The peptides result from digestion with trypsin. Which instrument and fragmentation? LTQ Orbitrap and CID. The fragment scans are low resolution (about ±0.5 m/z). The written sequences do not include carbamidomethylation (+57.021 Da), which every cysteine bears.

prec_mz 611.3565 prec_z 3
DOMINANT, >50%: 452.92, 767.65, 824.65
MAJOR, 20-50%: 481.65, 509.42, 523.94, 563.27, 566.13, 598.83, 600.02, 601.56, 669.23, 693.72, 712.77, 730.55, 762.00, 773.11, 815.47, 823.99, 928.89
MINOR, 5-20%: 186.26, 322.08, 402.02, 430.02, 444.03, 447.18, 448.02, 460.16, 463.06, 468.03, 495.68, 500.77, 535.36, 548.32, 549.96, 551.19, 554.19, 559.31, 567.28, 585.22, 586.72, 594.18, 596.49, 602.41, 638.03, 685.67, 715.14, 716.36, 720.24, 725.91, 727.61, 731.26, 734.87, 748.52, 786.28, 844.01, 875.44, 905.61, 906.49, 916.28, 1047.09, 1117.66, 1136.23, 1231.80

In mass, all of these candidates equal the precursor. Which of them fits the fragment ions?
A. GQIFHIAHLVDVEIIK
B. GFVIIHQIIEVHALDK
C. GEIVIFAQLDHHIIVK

GQIFHIAHLVDVEIIK, listed as A.

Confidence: high, 99%
Marked peaks: 186.26 -> b2, 444.03 -> b8-H2O²⁺, 452.92 -> b8²⁺, 509.42 -> b9²⁺, 549.96 -> y14³⁺ or b10-H2O²⁺, 559.31 -> b10²⁺, 601.56 -> y5, 602.41 -> y5 13C, 716.36 -> y6, 730.55 -> b13²⁺, 767.65 -> b7 or y13²⁺, 815.47 -> y7, 823.99 -> y14²⁺, 928.89 -> y8, 1231.80 -> b11